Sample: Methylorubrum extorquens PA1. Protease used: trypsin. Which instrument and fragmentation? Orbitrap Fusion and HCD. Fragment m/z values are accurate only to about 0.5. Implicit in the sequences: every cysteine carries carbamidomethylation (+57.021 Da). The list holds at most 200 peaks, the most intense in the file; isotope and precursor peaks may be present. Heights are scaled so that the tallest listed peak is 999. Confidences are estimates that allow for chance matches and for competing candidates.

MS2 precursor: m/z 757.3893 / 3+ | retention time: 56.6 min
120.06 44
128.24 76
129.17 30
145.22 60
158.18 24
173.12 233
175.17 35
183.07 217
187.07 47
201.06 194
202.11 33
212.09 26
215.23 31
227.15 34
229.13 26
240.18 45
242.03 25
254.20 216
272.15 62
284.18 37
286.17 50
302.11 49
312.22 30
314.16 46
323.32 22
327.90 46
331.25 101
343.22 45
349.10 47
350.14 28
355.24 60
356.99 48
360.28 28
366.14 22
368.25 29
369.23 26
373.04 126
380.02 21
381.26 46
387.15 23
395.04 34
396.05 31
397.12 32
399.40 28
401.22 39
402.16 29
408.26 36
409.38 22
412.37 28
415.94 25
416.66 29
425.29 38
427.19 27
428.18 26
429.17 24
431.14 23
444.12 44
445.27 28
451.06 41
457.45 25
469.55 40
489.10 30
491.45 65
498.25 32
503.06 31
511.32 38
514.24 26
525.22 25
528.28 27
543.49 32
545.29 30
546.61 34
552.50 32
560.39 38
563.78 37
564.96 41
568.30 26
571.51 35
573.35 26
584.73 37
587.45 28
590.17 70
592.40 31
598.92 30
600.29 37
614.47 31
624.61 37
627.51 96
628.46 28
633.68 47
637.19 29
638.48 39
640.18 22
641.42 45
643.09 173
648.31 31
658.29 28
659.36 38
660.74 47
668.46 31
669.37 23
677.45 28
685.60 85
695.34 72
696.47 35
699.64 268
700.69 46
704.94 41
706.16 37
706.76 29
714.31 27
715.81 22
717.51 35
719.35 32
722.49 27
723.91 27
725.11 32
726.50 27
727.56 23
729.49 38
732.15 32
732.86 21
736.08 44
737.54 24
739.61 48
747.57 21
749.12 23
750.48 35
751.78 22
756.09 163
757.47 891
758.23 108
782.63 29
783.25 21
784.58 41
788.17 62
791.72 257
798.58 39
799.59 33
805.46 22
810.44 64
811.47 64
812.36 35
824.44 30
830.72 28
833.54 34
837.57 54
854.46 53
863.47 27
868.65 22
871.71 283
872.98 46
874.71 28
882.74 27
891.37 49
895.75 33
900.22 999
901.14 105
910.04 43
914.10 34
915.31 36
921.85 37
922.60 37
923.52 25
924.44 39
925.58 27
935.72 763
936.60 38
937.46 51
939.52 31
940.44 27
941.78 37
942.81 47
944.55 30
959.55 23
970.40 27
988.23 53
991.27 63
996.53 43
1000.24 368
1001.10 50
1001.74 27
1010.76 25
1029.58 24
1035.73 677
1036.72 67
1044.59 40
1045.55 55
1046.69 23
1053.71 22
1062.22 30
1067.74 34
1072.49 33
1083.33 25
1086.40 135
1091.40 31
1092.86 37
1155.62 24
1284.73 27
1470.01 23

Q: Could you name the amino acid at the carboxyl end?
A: The residue is arginine (R).

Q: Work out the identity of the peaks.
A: 175.17 (y1) | 331.25 (y2) | 685.60 (y6) | 798.58 (y7) | 1284.73 (y12) | 643.09 (y12++) | 699.64 (y13++) | 791.72 (y15++) | 871.71 (y16++) | 900.22 (y17++) | 935.72 (y18++) | 1000.24 (y19++) | 1035.73 (y20++) | 1086.40 (y21++) | 201.06 (b2) | 272.15 (b3) | 401.22 (b4) | 183.07 (b2-H2O) | 254.20 (b3-H2O) | 173.12 (a2)

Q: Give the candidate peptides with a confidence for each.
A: VTAEAGCAIIGQTAELAPADRR
Confidence: very strong

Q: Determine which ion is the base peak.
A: m/z 900.22 corresponds to y17++, i.e. the last 17 residues (GCAIIGQTAELAPADRR), charge 2+.

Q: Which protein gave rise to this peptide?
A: Thymidine phosphorylase (deoA, A0AAX3W9F8), residues 142 to 163.

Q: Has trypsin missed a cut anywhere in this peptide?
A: 1 found, after R21.

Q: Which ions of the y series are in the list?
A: y1, y2, y6, y7, y12, y13, y15, y16, y17, y18, y19, y20 and y21.